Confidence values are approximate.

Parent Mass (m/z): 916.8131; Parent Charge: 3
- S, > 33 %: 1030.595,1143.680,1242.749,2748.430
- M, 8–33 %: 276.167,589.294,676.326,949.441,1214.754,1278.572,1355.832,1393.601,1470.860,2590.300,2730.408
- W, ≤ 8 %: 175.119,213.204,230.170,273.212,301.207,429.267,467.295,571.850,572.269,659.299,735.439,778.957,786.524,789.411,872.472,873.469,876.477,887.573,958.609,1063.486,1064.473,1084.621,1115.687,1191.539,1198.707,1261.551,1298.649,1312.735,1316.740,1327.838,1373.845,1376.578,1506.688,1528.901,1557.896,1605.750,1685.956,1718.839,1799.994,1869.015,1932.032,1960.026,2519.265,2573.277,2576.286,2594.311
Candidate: [+229.1629]-AQK[+229.1629]EDIVLN[+0.9840]SQNC[+57.0215]ISPSETR
Confidence: high, 99%
Elemental formula: C109[13C]8H196N30[15N]2O41S
Calculated mass: 2747.4166 Da
Mass error: +0.3 ppm
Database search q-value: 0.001
Measured neutral mass: 2747.417 Da
Residues the ladder does not order: E4-D5, P16-E18
Peaks accounted for:
b5	1030.595
b7	1242.749
b6	1143.680
precursor	2748.430
b9	1470.860
y11	1278.572
b8	1355.832
y12	1393.601
y6	676.326
y2	276.167
y8	949.441
a7	1214.754
y5	589.294
tag ion	230.170
y13	1506.688
y1	175.119
y7	789.411
y15	1718.839
b12	1799.994
b10	1557.896
y5-NH3	572.269
y10	1191.539
a13	1932.032
y12-NH3	1376.578
y14	1605.750
a6	1115.687
b1	301.207
y9	1063.486
a8	1327.838
b3	786.524
b13	1960.026
b11	1685.956
y6-NH3	659.299
y11-NH3	1261.551
b2	429.267
a1	273.212

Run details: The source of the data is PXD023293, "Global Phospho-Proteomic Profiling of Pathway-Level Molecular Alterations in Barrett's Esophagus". The biological source of the sample is Homo sapiens. Sample details: material: esophageal biopsy; multiplexed: Barrett's esophagus, paired adjacent normal and non-Barrett's control biopsies. Digestion: trypsin. The spectra were recorded on Q Exactive HF-X. Fragment m/z values are singly charged equivalents where a charge could be assigned, and as recorded otherwise.